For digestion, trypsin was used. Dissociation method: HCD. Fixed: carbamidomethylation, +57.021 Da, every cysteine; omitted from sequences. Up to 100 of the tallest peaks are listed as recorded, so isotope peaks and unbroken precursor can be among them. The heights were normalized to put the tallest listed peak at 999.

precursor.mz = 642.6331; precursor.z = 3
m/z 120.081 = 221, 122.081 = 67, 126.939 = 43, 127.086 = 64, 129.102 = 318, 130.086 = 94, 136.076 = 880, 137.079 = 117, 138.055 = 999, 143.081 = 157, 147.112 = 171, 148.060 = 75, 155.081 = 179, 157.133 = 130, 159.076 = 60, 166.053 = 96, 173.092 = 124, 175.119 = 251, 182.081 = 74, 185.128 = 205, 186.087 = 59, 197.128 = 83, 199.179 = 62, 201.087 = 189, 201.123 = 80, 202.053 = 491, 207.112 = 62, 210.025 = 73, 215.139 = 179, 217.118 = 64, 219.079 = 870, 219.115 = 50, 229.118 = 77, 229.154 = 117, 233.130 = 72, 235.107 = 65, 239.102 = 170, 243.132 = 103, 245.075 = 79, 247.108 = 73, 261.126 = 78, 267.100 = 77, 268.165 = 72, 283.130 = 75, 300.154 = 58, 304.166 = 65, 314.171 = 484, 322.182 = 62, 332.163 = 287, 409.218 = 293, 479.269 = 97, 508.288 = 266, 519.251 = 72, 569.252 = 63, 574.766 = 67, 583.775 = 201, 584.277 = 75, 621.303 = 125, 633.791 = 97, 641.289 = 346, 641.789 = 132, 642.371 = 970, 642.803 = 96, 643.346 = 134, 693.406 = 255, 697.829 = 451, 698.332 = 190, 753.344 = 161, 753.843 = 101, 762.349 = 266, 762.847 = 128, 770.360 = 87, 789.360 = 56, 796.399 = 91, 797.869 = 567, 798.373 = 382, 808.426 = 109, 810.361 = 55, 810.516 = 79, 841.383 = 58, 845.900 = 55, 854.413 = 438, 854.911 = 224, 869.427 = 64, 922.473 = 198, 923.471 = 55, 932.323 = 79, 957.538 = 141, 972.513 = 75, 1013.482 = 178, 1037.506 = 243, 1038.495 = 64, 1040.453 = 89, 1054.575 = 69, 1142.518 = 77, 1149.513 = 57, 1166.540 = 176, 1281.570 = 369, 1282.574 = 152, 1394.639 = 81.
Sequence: AM[+15.9949]IAEIDEDNDGKVSFR (prob. 0.99)
Modifications: oxidation on M2 | Chemical formula: C80H128N22O31S | Calculated monoisotopic mass: 1924.8837 Da | Precursor mass error: -3.2 ppm | Backbone bonds with an ion: 14 of 16 | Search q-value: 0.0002 | Residues whose order the peaks leave open: A1-M2, G12-K13
Fragment assignments:
- imm F, 120.081
- b(2)-CH4SO, 155.081
- internal IA-CO, 157.133
- internal AE-CO, 173.092
- y(1), 175.119
- internal IA, 185.128
- internal AE, 201.087
- internal ID-CO, 201.123
- internal SF-CO, 207.112
- internal EI-CO, 215.139
- b(2), 219.079
- internal ID, 229.118
- internal M[+15.9949]I-CO, 233.130
- internal SF, 235.107
- internal EI, 243.132
- internal DE, 245.075
- internal M[+15.9949]I, 261.126
- b(3)-CH4SO, 268.165
- a(3), 304.166
- internal IAE, 314.171
- y(2), 322.182
- b(3), 332.163
- y(3), 409.218
- y(4), 508.288
- y(9)(2+), 519.251
- y(10)-H2O(2+), 574.766
- y(10)(2+), 583.775
- y(10)(2+) M+1, 584.277
- p-CH4SO(3+), 621.303
- y(6), 693.406
- y(12)(2+), 697.829
- y(12)(2+) M+1, 698.332
- y(13)-H2O(2+), 753.344
- y(13)-H2O(2+) M+1, 753.843
- y(13)(2+), 762.349
- y(13)(2+) M+1, 762.847
- y(14)-NH3(2+), 789.360
- y(14)(2+), 797.869
- y(14)(2+) M+1, 798.373
- y(7), 808.426
- y(15)-NH3(2+), 845.900
- y(15)(2+), 854.413
- y(15)(2+) M+1, 854.911
- y(8), 922.473
- y(8) M+1, 923.471
- y(9), 1037.506
- y(10)-NH3, 1149.513
- y(10), 1166.540
- y(11), 1281.570
- y(11) M+1, 1282.574
- y(12), 1394.639